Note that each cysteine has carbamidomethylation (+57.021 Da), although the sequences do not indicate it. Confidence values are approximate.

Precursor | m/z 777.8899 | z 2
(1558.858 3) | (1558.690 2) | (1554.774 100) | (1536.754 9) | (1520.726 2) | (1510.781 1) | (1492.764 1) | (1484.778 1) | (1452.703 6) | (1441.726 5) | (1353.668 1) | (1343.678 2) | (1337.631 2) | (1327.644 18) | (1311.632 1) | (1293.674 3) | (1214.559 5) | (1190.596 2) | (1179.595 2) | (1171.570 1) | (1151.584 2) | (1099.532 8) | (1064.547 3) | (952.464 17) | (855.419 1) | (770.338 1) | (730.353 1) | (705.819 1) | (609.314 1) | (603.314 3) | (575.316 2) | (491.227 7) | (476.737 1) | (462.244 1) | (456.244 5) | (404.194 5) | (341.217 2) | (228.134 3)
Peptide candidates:
1) NILDFPQHVSPCK (prob. 99%)
Molecular formula: C69H107N19O20S
Share of listed intensity explained: 79%
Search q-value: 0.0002
Source protein: Thimet oligopeptidase (Thop1, Q8C1A5)
Location: 80-92
Organism: Mus musculus
Measured neutral mass: 1553.765 Da
Assigned peaks: y3 at 404.194, y4 at 491.227, y7 at 855.419, y8 at 952.464, y8(2+) at 476.737, y9 at 1099.532, y10 at 1214.559, y11 at 1327.644, b2 at 228.134, b3 at 341.217, b4 at 456.244, b5 at 603.314, b9 at 1064.547, b10 at 1151.584, a5 at 575.316, precursor at 1554.774, int. PQHV at 462.244

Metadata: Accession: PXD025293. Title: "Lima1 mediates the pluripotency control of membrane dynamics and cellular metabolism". The specimen is from Mus musculus. The sample: treatment: proximity-dependent biotinylation of Lima1 interactors; extract: anti-biotin antibody enrichment of biotinylated peptides. Digest: trypsin. The instrument was timsTOF Pro. The software merged each recognised isotope cluster into one peak at charge 1.